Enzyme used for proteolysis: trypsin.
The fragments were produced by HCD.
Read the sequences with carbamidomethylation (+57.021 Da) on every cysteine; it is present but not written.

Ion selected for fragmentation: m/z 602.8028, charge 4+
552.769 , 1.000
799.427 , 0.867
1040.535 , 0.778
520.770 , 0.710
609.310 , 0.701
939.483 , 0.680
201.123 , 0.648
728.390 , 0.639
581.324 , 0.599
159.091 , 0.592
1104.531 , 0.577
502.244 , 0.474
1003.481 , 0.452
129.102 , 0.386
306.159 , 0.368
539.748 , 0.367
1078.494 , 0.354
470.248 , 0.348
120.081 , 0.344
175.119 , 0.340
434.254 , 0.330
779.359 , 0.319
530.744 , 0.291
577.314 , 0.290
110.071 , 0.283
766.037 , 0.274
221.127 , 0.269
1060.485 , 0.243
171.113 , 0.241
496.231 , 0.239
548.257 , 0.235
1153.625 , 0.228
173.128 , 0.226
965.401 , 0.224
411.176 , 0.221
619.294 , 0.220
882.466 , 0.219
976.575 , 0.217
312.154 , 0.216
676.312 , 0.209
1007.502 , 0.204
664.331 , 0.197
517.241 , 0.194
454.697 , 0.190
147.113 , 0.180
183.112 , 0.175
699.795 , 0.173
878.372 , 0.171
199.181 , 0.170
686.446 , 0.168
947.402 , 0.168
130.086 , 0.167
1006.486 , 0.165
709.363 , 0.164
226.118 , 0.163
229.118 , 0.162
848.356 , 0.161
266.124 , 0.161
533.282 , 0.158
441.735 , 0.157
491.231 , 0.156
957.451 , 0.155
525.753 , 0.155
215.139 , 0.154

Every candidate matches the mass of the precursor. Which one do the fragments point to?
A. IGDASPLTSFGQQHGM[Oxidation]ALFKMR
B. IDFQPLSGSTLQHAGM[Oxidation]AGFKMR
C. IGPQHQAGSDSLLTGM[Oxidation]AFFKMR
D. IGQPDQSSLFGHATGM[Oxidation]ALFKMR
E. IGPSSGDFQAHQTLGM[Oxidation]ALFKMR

It's C: IGPQHQAGSDSLLTGM[Oxidation]AFFKMR. Matched b and y ions: 5 for A, 5 for B, 17 for C, 5 for D and 5 for E.

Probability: 0.99
Fragment matches:
110.071	immonium H
120.081	immonium F
171.113	b2
173.128	int. SL-CO
175.119	y1
183.112	int. SL-H2O
201.123	int. SL
215.139	int. LT
226.118	int. PQ
266.124	int. QH
306.159	y2
434.254	y3
470.248	y8-CH4SO²⁺
491.231	int. PQHQ
496.231	b10²⁺
502.244	y8²⁺
520.770	y9-CH4SO²⁺
530.744	b11-H2O²⁺
533.282	b5
539.748	b11²⁺
552.769	y9²⁺
577.314	y10-CH4SO²⁺
581.324	y4
609.310	y10²⁺
619.294	int. PQHQAG
709.363	y12²⁺
728.390	y5
799.427	y6
882.466	y7-CH4SO
939.483	y8-CH4SO
1003.481	y8
1040.535	y9-CH4SO
1060.485	b11-H2O
1078.494	b11
1104.531	y9